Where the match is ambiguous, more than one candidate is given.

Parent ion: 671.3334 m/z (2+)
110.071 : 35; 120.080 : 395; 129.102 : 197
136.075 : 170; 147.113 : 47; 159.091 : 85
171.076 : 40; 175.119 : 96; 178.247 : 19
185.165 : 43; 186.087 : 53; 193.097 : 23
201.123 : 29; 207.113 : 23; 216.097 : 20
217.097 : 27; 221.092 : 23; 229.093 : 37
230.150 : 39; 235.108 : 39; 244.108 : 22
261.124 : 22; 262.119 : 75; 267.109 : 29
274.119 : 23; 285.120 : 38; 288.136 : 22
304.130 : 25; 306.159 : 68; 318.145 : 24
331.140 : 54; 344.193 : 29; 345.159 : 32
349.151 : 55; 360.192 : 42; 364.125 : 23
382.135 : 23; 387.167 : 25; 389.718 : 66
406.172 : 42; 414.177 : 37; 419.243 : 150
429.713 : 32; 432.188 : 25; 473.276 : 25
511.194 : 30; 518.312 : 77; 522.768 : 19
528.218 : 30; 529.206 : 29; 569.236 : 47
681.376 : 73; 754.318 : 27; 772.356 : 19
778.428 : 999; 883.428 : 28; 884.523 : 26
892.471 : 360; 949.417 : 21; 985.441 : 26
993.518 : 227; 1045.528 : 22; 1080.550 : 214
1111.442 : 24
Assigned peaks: 175.119 = y1 +R, 306.159 = y2 +M, 419.243 = y3 +I, 518.312 = y4 +V, 681.376 = y5 +Y, 778.428 = y6 +P, 389.718 = y6++, 892.471 = y7 +N, 993.518 = y8 +T, 1080.550 = y9 +S, 262.119 = b3 +GGF, 349.151 = b4 +S, 244.108 = b3-H2O, 331.140 = b4-H2O, 432.188 = b5-H2O, 207.113 = int FS-CO, 216.097 = int TN, 217.097 = int FS-H2O, 235.108 = int FS, 261.124 = int PY, 360.192 = int PYV, 473.276 = int PYVI, 120.080 = imm. F, 136.075 = imm. Y
Putative IDs:
1. GGFSTNPYVIMR (0.99)
Calculated monoisotopic mass: 1340.6547 Da
Precursor mass error: -1.8 ppm
Matched intensity: 70%
Backbone bonds with an ion: 9 of 11
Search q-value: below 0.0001
Stretches of unproven order: G1-F3

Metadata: The sample under study is from Prevotella intermedia ATCC 25611 = DSM 20706. Sample details: strain: ATCC 25611. Enzyme used for proteolysis: trypsin. Measurements were performed with Orbitrap Fusion Lumos as the instrument.